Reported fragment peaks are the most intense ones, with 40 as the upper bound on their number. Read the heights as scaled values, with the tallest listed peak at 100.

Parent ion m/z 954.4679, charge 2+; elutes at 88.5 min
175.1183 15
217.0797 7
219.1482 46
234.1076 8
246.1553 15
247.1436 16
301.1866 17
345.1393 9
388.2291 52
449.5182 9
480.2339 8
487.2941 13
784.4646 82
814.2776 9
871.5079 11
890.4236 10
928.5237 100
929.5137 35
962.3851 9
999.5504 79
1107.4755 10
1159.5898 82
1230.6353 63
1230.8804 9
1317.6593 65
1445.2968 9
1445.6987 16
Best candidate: FVTDQSAC[+57.0215]AGSPSLVAAAR
Estimated confidence: 99%
Close rivals: none in contention
Chemical formula: C80H130N24O28S | Mass error: +0.3 ppm | Matched intensity: 85% | Protein's organism: Mus musculus | Neutral mass: 1906.921 Da
Peak annotations: 175.1183 (y1), 246.1553 (y2), 388.2291 (y4), 487.2941 (y5), 784.4646 (y8), 871.5079 (y9), 928.5237 (y10), 999.5504 (y11), 1159.5898 (y12), 1230.6353 (y13), 1317.6593 (y14), 1445.6987 (y15), 247.1436 (b2), 962.3851 (b9-H2O), 219.1482 (a2), 217.0797 (int(TD)), 345.1393 (int(TDQ))

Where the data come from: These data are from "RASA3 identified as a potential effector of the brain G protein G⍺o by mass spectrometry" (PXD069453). In terms of species, the sample is from Mus musculus. Recorded for this sample: material: whole brain lysate immunoprecipitate; treatment: anti-Gαo IP, GTPγS; dose: 100 µM nucleotide; extract: gel plug in-gel tryptic digest. Proteolysis was carried out with trypsin. The instrument in this experiment was Q Exactive Plus; ions were fragmented by HCD.